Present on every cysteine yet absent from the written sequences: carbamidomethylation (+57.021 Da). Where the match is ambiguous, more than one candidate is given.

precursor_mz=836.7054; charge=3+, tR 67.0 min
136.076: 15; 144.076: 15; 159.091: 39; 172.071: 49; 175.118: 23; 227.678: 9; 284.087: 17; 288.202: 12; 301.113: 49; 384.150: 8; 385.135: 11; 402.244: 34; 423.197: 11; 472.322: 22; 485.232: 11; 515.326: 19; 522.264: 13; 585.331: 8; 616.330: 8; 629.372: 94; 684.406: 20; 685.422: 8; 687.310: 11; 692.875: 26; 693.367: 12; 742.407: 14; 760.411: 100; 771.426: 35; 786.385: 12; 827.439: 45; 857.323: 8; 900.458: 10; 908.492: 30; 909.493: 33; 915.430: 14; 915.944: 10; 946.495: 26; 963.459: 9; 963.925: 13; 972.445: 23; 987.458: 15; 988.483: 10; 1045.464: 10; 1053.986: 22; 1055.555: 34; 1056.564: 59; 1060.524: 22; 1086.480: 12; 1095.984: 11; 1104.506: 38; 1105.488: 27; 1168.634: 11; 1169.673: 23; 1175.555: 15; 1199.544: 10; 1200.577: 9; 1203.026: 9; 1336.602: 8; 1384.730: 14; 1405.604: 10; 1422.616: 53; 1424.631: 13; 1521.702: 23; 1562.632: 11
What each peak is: 136.076: imm. Y | 144.076: a2 | 159.091: imm. W | 172.071: b2 | 175.118: y1 | 284.087: b3-NH3 | 288.202: y2 | 301.113: b3 | 384.150: b4-H2O | 385.135: b4-NH3 | 402.244: y3 | 423.197: int N[+0.9840]GHL | 515.326: y4 | 522.264: y8-NH3^2+ | 629.372: y5 | 760.411: y6 | 946.495: y7 | 963.925: y16-NH3^2+ | 972.445: y16^2+ | 1045.464: y17-NH3^2+ | 1053.986: y17^2+ | 1060.524: y8 | 1086.480: b10 | 1095.984: y18-NH3^2+ | 1104.506: y18^2+ | 1175.555: y9 | 1405.604: y11-NH3 | 1422.616: y11 | 1521.702: y12 | 1562.632: b14
Suggested sequence: NGETYN[+0.9840]GHLVSCDNWMNINLR
Conf.: more likely than not
Next best: none
Neutral mass: 2507.094 Da

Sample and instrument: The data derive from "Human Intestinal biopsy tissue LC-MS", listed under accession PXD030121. The sample was prepared from Homo sapiens. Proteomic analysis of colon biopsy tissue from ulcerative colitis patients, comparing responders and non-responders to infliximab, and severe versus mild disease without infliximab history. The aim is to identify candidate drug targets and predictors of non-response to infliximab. Sample conditions: material: colon biopsy tissue; clinical group: severe ulcerative colitis; treatment: none (no infliximab history). Proteins were subjected to digestion with trypsin. These are HCD spectra acquired on Orbitrap Exploris 480.